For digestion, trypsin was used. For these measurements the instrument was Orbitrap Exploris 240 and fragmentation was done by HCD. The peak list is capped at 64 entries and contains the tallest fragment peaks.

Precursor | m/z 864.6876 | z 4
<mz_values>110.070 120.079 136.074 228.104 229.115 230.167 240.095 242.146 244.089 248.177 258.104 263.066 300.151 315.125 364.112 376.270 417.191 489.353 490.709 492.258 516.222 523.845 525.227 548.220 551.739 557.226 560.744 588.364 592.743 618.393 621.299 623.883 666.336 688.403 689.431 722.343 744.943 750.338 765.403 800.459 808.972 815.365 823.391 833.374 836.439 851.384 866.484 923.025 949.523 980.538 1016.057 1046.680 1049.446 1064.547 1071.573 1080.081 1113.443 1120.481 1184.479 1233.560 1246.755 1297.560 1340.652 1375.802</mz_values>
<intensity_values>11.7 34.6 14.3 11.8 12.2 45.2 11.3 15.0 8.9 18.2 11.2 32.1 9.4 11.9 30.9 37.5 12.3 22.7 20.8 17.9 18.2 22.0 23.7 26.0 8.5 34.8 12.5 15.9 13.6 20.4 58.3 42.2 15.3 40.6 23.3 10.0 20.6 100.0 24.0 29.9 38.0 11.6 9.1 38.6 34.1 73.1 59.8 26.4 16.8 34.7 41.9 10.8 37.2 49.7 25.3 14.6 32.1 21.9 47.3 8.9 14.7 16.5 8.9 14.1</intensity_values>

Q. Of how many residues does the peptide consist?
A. It contains 24 residues.

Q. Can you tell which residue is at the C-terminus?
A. K, that is, lysine.

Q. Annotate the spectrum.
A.
mz,ion
376.270,y1 +K(tmt)
489.353,y2 +L
618.393,y3 +E
689.431,y4 +A
1046.680,y5 +K(tmt)
523.845,y5++
588.364,y6++ +E
1246.755,y7 +A
623.883,y7++
1375.802,y8 +E
688.403,y8++
744.943,y9++ +L
808.972,y10++ +Q
866.484,y11++ +D
923.025,y12++ +I
980.538,y13++ +D
1016.057,y14++ +A
1080.081,y15++ +Q
492.258,b2 +(tmt)-DF
621.299,b3 +E
750.338,b4 +E
851.384,b5 +T
1113.443,b7 +M(ox)D
1184.479,b8 +A
1297.560,b9 +L
800.459,y10-NH3++
1071.573,y15-NH3++
833.374,b5-H2O
1049.446,b7-CH4SO
1120.481,b8-CH4SO
1233.560,b9-CH4SO
722.343,a4
823.391,a5
229.115,int DI
242.146,int LQ
244.089,int DQ
263.066,int M(ox)D
300.151,int DAL
315.125,int QAD
364.112,int TM(ox)D
120.079,Imm-F
230.167,whole tag

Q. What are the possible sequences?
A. (tmt)-DFEETM(ox)DALQADIDQLEAEK(tmt)AELK(tmt) (high, 99%)

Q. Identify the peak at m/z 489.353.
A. The peak at m/z 489.353 is the ion y2, which here means the last 2 residues (LK), charge 1+.

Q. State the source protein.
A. Dynactin subunit 1 (Dctn1, O08788), residues 1011 to 1034.

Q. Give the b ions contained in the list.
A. b2, b3, b4, b5, b7, b8 and b9.